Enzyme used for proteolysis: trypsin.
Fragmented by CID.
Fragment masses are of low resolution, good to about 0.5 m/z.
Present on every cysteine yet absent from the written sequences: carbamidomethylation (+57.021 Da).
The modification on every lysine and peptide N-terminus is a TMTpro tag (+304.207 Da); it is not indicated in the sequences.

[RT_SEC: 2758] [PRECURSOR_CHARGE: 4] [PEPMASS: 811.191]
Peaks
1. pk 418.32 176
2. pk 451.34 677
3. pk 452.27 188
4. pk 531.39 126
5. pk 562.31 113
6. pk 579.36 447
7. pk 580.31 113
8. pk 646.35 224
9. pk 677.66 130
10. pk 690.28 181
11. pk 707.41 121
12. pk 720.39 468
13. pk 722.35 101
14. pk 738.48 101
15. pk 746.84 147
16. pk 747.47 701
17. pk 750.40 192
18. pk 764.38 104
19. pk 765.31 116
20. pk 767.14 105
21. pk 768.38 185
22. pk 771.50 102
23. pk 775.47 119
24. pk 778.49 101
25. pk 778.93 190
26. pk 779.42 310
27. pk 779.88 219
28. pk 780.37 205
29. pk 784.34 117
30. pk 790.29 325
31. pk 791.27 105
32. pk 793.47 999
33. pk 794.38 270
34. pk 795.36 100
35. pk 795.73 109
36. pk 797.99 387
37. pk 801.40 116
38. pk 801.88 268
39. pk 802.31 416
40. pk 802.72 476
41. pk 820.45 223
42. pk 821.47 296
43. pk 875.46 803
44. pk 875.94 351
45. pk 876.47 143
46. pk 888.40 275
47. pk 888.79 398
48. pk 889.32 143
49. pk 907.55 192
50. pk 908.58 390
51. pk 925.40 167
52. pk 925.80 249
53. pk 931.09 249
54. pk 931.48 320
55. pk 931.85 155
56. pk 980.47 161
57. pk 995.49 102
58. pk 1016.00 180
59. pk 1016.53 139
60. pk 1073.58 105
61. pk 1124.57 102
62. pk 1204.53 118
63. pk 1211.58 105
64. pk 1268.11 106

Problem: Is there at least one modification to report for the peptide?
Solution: No.

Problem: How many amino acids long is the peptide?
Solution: Peptide length = 22 residues.

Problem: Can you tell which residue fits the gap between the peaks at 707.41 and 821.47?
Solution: Here the gap is 114.06, a match for asparagine (N) with its residue mass of 114.04.

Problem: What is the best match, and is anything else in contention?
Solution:
#1 SQAEPLSGNKEPLADTSSNQQK: very high

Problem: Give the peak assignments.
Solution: 451.34 y1 +K, 579.36 y2 +Q, 707.41 y3 +Q, 821.47 y4 +N, 908.58 y5 +S, 995.49 y6 +S, 1211.58 y8 +DT, 746.84 y11++ +PLA, 720.39 b4, 875.46 b11++, 980.47 b13++ +PL, 1016.00 b14++ +A, 1073.58 b15++ +D, 1124.57 b16++ +T, 1268.11 b19++ +SSN, 452.27 y1 isotope, 580.31 y2 isotope

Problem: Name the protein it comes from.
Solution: YLP motif-containing protein 1 (YLPM1, P49750), residues 854 to 875.

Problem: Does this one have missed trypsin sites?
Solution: Cleavage did not occur after K10; the total is 1.